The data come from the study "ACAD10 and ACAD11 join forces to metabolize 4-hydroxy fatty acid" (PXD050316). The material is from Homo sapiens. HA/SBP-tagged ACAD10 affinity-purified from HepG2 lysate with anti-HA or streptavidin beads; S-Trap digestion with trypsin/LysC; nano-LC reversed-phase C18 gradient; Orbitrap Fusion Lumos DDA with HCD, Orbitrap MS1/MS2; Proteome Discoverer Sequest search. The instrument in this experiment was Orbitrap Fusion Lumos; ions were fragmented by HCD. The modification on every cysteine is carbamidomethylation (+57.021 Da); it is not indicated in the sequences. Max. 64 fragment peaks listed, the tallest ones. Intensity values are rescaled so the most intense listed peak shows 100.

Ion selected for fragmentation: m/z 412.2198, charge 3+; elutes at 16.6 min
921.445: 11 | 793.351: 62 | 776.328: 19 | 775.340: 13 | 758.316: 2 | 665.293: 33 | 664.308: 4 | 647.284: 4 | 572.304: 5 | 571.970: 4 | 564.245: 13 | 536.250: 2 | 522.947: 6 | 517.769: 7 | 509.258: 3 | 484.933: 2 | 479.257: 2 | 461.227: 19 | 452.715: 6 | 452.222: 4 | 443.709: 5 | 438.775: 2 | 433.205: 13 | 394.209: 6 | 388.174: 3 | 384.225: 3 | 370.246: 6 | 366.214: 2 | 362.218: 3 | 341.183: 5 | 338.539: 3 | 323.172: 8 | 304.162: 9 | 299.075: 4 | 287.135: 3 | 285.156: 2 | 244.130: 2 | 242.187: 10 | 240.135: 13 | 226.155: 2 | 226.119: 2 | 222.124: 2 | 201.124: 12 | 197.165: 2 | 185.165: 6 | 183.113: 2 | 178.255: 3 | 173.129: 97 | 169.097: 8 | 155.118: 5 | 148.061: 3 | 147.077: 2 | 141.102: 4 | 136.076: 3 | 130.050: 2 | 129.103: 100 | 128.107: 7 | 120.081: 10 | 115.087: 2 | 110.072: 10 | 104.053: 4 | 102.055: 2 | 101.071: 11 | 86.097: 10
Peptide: TVIKQTMERE - confident
Mods: none
Calculated mass: 1233.6387 Da
Error: -0.9 ppm
Matched intensity: 60%
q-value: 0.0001
From protein: Translation machinery-associated protein 16 (TMA16, Q96EY4)
Location: 111-120
Protein's organism: Homo sapiens
Order taken from the database: T1-V2
Peak annotations: 86.097 imm. L/I | 101.071 imm. Q | 102.055 imm. E | 104.053 imm. M | 130.050 y1-18 | 148.061 y1 | 173.129 a2 | 183.113 b2-18 | 201.124 b2 | 242.187 internal IK | 287.135 y2-17 | 304.162 y2 | 370.246 internal IKQ | 388.174 y6-18^2 | 433.205 y3 | 452.222 y7-18^2 | 452.715 y7-17^2 | 461.227 y7^2 | 509.258 y8-17^2 | 517.769 y8^2 | 564.245 y4 | 647.284 y5-18 | 665.293 y5 | 775.340 y6-18 | 776.328 y6-17 | 793.351 y6 | 921.445 y7